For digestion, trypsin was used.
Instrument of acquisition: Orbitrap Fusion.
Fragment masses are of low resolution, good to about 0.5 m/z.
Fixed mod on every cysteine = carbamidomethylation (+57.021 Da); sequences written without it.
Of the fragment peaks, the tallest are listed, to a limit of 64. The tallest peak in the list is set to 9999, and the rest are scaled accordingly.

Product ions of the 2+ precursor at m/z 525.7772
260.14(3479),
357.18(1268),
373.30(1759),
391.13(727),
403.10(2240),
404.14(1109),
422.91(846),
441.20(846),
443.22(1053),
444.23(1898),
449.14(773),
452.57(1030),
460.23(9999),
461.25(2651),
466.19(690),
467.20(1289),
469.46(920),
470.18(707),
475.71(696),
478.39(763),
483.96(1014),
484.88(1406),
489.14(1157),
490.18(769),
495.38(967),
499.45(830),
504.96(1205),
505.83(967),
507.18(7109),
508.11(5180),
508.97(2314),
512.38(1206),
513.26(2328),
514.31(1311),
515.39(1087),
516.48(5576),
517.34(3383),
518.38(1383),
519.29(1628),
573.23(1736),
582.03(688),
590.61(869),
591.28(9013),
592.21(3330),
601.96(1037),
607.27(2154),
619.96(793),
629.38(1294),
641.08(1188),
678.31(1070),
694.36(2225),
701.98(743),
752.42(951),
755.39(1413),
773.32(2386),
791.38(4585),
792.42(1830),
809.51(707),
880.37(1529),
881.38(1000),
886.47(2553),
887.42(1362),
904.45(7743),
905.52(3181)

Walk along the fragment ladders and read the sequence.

Precursor m/z = 525.7772, charge = 2+, neutral mass = 1049.540 Da.

y series, read from the C-terminus, beginning at water plus a proton (19.018):
y2 260.14: +241.12 = perhaps K/Q + L/I (order unknown)
y3 373.30: +113.16 = L/I
y4 460.23: +86.93 = S
y5 607.27: +147.04 = F
y6 694.36: +87.09 = S
y7 809.51: +115.15 = D
y8 880.37: +70.86 = A
The whole peptide (MH+) lies 170.18 above the last y ion, matching perhaps A + V, or G + L/I (order unknown)

Series: b; read from: N-terminus; start: a proton (1.007):
b ion 357.18: +356.17 = a gap that this step does not resolve
b ion 444.23: +87.05 = S
b ion 591.28: +147.05 = F
b ion 678.31: +87.03 = S
b ion 791.38: +113.07 = L/I
b ion 904.45: +113.07 = L/I
Subtracting water and the last b ion from MH+: 128.09 = K/Q

Result: <gap 170.18>ADSFSLL(K/Q), incomplete where a mass is shown. Read L as L or I.

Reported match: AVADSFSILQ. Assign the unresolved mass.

AV weighs 170.106, for the gap of 170.18.
Its calculated mass is 1049.539 Da, and the precursor gives 1049.540.

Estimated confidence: 99%
Peak labels: y4 460.23 | b6 591.28 | b9 904.45 | p-18^2+ 516.48 | b8 791.38 | y2 260.14 | b6 M+1 592.21 | b9 M+1 905.52 | y4 M+1 461.25 | b9-18 886.47 | b8-18 773.32 | y6 694.36 | y5 607.27 | b5 444.23 | b8 M+1 792.42 | y3 373.30 | b6-18 573.23 | y8 880.37 | b9-18 M+1 887.42 | b4 357.18 | b7 678.31 | y4-17 443.22 | y8 M+1 881.38 | y7 809.51